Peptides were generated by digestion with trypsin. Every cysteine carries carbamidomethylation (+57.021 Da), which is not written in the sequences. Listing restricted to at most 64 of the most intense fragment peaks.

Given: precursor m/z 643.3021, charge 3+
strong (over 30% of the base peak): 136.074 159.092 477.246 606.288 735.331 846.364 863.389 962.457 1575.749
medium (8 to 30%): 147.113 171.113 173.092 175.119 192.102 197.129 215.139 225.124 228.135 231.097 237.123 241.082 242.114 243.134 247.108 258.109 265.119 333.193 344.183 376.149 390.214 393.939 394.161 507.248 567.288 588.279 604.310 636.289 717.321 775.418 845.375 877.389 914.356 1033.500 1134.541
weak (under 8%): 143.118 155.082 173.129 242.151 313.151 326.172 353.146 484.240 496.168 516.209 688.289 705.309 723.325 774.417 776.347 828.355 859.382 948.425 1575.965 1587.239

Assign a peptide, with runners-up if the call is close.
YTELESATAVQEESGWK (confidence 0.99)

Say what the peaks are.
| m/z | ion |
|---|---|
| 136.074 | imm Y |
| 143.118 | AV-28 internal |
| 147.113 | y1 |
| 155.082 | AT-18 internal |
| 159.092 | imm W |
| 171.113 | AV internal |
| 173.092 | AT internal |
| 215.139 | EL-28 internal |
| 225.124 | EL-18 internal |
| 228.135 | VQ internal |
| 231.097 | TE internal |
| 237.123 | a2 |
| 243.134 | EL internal |
| 247.108 | b2-18 |
| 258.109 | QE internal |
| 265.119 | b2 |
| 326.172 | TEL-18 internal |
| 333.193 | y2 |
| 344.183 | TEL internal |
| 376.149 | b3-18 |
| 390.214 | y3 |
| 394.161 | b3 |
| 477.246 | y4 |
| 507.248 | b4 |
| 588.279 | y5-18 |
| 606.288 | y5 |
| 636.289 | b5 |
| 705.309 | b6-18 |
| 717.321 | y6-18 |
| 723.325 | b6 |
| 735.331 | y6 |
| 776.347 | b7-18 |
| 845.375 | y7-18 |
| 846.364 | y7-17 |
| 863.389 | y7 |
| 877.389 | b8-18 |
| 948.425 | b9-18 |
| 962.457 | y8 |
| 1033.500 | y9 |
| 1134.541 | y10 |

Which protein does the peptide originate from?
Transmembrane 9 superfamily member (A0A3Q0KRR9), residues 321 to 337.